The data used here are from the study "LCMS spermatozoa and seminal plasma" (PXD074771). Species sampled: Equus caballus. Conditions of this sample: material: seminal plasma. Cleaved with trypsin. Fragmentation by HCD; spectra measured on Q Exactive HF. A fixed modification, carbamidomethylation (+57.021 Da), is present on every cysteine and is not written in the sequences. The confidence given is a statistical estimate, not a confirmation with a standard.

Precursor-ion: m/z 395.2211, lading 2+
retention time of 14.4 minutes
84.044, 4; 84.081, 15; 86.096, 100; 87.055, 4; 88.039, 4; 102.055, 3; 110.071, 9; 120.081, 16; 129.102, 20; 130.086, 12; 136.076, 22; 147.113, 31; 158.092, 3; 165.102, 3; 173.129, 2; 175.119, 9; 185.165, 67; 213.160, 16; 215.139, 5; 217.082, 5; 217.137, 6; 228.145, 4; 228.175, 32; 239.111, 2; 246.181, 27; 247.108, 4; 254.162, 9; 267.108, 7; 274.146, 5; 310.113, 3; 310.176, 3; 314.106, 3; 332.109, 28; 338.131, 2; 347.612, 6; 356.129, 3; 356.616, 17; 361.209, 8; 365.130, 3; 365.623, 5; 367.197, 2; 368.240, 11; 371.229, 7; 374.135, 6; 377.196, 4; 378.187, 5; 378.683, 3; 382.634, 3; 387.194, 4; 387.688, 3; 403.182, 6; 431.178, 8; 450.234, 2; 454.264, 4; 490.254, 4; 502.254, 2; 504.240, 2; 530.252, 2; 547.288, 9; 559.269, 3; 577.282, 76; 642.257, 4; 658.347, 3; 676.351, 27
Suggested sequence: LVSEDVK
Probability: 99%
PTMs: none | Molecular formula: C34H60N8O13 | Precursor mass error: -0.4 ppm | Matched intensity: 63%
Fragment ions:
84.044, 4 <imm(E-18)>; 84.081, 15 <imm(K-17)>; 86.096, 100 <imm(L/I)>; 87.055, 4 <unassigned>; 88.039, 4 <imm(D)>; 102.055, 3 <imm(E)>; 110.071, 9 <unassigned>; 120.081, 16 <unassigned>; 129.102, 20 <y1-18>; 130.086, 12 <y1-17>; 136.076, 22 <unassigned>; 147.113, 31 <y1>; 158.092, 3 <unassigned>; 165.102, 3 <unassigned>; 173.129, 2 <unassigned>; 175.119, 9 <unassigned>; 185.165, 67 <a2>; 213.160, 16 <b2>; 215.139, 5 <unassigned>; 217.082, 5 <int. SE>; 217.137, 6 <unassigned>; 228.145, 4 <unassigned>; 228.175, 32 <unassigned>; 239.111, 2 <unassigned>; 246.181, 27 <y2>; 247.108, 4 <unassigned>; 254.162, 9 <unassigned>; 267.108, 7 <unassigned>; 274.146, 5 <unassigned>; 310.113, 3 <unassigned>; 310.176, 3 <unassigned>; 314.106, 3 <unassigned>; 332.109, 28 <int. SED>; 338.131, 2 <unassigned>; 347.612, 6 <unassigned>; 356.129, 3 <unassigned>; 356.616, 17 <unassigned>; 361.209, 8 <y3>; 365.130, 3 <unassigned>; 365.623, 5 <unassigned>; 367.197, 2 <unassigned>; 368.240, 11 <unassigned>; 371.229, 7 <unassigned>; 374.135, 6 <unassigned>; 377.196, 4 <unassigned>; 378.187, 5 <unassigned>; 378.683, 3 <unassigned>; 382.634, 3 <unassigned>; 387.194, 4 <unassigned>; 387.688, 3 <unassigned>; 403.182, 6 <unassigned>; 431.178, 8 <int. VSED>; 450.234, 2 <unassigned>; 454.264, 4 <unassigned>; 490.254, 4 <y4>; 502.254, 2 <unassigned>; 504.240, 2 <unassigned>; 530.252, 2 <unassigned>; 547.288, 9 <unassigned>; 559.269, 3 <y5-18>; 577.282, 76 <y5>; 642.257, 4 <unassigned>; 658.347, 3 <y6-18>; 676.351, 27 <y6>